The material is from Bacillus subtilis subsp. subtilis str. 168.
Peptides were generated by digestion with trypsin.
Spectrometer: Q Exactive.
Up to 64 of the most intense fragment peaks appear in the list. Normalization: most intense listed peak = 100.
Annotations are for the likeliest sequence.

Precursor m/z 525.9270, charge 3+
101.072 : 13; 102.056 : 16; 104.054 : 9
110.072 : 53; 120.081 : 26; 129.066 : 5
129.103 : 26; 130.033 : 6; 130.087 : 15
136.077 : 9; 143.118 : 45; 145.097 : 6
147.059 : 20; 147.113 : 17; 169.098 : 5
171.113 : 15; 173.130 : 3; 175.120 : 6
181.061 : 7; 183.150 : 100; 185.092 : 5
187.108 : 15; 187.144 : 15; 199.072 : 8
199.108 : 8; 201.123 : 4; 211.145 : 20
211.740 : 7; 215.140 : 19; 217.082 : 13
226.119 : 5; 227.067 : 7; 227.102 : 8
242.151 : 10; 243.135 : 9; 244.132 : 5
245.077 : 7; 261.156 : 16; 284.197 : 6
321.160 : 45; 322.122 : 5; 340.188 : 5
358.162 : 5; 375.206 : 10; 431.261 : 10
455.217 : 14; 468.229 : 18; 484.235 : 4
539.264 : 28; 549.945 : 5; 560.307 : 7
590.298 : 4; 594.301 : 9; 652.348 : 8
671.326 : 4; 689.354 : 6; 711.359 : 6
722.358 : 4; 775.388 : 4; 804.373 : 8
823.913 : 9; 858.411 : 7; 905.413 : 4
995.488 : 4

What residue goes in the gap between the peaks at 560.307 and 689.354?
The gap is 129.047, which matches glutamate (E), residue mass 129.043.

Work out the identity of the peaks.
147.11 [y(1)] | 261.16 [y(2)] | 431.26 [y(4)] | 560.31 [y(5)] | 689.35 [y(6)] | 804.37 [y(7)] | 905.41 [y(8)] | 171.11 [b(2)] | 284.20 [b(3)] | 129.10 [y(1)-18] | 130.09 [y(1)-17] | 244.13 [y(2)-17] | 143.12 [a(2)] | 101.07 [Imm-Q] | 102.06 [Imm-E] | 104.05 [Imm-M]

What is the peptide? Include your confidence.
GLIQQMTDEEGLNK (0.99)

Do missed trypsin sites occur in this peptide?
None.

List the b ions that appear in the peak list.
b2 and b3.

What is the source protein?
Tyrosine--tRNA ligase 1 (tyrS1, P22326), residues 12 to 25.

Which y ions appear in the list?
y1, y2, y4, y5, y6, y7 and y8.